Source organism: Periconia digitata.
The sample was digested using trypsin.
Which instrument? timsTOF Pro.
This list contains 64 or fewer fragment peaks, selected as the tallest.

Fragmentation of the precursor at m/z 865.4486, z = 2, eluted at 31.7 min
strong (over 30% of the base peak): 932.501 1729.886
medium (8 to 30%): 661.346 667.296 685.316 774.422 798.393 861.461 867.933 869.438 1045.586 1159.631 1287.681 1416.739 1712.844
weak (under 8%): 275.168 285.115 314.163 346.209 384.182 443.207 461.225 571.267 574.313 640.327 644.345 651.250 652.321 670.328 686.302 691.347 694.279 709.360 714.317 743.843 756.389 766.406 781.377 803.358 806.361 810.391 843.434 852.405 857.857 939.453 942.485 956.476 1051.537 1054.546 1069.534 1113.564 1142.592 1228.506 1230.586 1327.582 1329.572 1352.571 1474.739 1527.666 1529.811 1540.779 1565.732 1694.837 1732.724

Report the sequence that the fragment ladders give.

Precursor m/z 865.4486, charge 2+, neutral mass 1728.883 Da.

The y series goes from the C-terminus, and its starting value is water plus a proton (19.018):
y2 275.168: +256.150 = possibly K + Q
y3 346.209: +71.041 = A
y4 461.225: +115.016 = D
y5 574.313: +113.088 = L/I
y6 661.346: +87.033 = S
y7 774.422: +113.076 = L/I
y8 861.461: +87.039 = S
y9 932.501: +71.040 = A
y10 1045.586: +113.085 = L/I
y11 1159.631: +114.045 = N
y12 1287.681: +128.050 = Q
y13 1416.739: +129.058 = E
y14 1529.811: +113.072 = L/I
Difference between MH+ and the last y ion: 200.08 = possibly A + E

b ladder as read from the N-terminus, with a proton (1.007) as the base:
b? 314.163: +313.156 = residues left unassigned
b? 443.207: +129.044 = E
b? 571.267: +128.060 = Q
b? 685.316: +114.049 = N
b? 798.393: +113.077 = L/I
b? 869.438: +71.045 = A
b? 956.476: +87.038 = S

Reading, N- to C-terminus: [200.08]LEQNLASLSLDA[256.150] (unresolved stretches are given as masses). Each L may be isoleucine.

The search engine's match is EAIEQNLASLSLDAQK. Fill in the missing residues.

EA accounts for the 200.08 gap (calc. 200.080).
QK accounts for the 256.150 gap (calc. 256.154).
Calculated mass 1728.889 Da; observed 1728.883 Da.

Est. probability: 99%
Fragment matches:
275.17,y2
314.16,b3
346.21,y3
443.21,b4
461.23,y4
571.27,b5
574.31,y5
644.35,y12^2
661.35,y6
667.30,b6-18
685.32,b6
756.39,y14-18^2
774.42,y7
781.38,b7-17
798.39,b7
852.41,b8-17
861.46,y8
869.44,b8
932.50,y9
939.45,b9-17
956.48,b9
1045.59,y10
1051.54,b10-18
1069.53,b10
1142.59,y11-17
1159.63,y11
1287.68,y12
1416.74,y13
1529.81,y14
1729.89,p